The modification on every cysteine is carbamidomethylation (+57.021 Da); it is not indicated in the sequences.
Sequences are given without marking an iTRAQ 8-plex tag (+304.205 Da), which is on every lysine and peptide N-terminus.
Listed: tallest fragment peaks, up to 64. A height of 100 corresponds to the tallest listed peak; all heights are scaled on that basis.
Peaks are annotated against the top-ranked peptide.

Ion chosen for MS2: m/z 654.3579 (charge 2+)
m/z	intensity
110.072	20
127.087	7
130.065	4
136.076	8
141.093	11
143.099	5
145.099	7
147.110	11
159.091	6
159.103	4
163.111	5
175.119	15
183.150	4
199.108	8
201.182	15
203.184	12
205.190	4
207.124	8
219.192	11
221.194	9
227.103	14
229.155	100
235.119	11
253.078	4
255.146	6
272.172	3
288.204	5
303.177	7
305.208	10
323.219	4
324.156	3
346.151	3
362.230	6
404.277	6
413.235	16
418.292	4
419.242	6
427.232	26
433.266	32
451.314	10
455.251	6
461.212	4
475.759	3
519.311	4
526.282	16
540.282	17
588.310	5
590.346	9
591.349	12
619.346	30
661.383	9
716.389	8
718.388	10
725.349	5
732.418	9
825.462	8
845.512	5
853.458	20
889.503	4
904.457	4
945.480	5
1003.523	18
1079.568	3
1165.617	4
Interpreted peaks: y1 (175.119), y2 (272.172), y3 (419.242), y6 (718.388), b3 (590.346), b4 (661.383), y2-NH3 (255.146)
Top candidate: GIDAVEFPR
Confidence in the match: 90%
Modified residues: only the fixed ones; Precursor mass error: -13.4 ppm; Intensity explained: 9%; Bonds covered: 5 of 8; From protein: cGMP-dependent protein kinase (C7M84_011599, A0A3R7Q707); Residues: 720-728; Species: Penaeus vannamei; Observed mass: 1306.701 Da; Residues whose order the peaks leave open: G1-D3, V5-E6

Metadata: The material is from Penaeus vannamei. Protein digestion was performed with trypsin. Mass spectrometer used: Q Exactive HF.